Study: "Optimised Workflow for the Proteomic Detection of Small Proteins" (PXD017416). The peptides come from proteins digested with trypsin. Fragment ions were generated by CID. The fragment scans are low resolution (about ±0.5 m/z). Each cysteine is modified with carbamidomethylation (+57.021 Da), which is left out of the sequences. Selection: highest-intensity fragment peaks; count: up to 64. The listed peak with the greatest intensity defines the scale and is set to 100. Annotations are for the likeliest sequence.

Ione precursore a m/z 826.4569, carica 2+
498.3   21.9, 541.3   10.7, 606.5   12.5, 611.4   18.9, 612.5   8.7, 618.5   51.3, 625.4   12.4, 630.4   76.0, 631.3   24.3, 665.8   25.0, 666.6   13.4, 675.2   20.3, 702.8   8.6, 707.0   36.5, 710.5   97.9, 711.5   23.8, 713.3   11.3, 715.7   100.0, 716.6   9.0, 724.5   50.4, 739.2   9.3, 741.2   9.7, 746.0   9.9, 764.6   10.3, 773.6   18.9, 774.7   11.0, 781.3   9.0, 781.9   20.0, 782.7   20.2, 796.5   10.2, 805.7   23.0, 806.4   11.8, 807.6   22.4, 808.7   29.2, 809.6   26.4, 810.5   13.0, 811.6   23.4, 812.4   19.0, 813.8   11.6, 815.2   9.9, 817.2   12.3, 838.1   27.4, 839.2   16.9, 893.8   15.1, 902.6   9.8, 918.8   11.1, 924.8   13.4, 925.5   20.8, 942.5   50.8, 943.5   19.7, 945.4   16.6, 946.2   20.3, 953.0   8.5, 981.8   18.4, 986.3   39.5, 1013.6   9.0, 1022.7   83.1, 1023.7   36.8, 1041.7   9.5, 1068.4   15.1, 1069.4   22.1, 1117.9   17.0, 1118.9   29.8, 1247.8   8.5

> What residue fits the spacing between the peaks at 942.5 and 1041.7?
With a residue mass of 99.1, valine (V) matches the gap of 99.2.

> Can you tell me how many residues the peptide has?
15 residues in total.

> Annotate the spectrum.
630.4: y6
942.5: y9 +NPT
1041.7: y10 +V
498.3: b4
611.4: b5 +I
710.5: b6 +V
1022.7: b9 +NPT
1247.8: b11 +PQ
724.5: b13++ +TV
612.5: b5 iso1
631.3: y6 iso1
711.5: b6 iso1
943.5: y9 iso1
1023.7: b9 iso1

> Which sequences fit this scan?
RLIDIVNPTPQTVDA
Confidence: 99%

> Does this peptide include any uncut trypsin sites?
The enzyme failed to cut after R1, giving a count of 1.

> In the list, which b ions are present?
b4, b5, b6, b9, b11 and b13.

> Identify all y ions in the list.
y6, y9 and y10.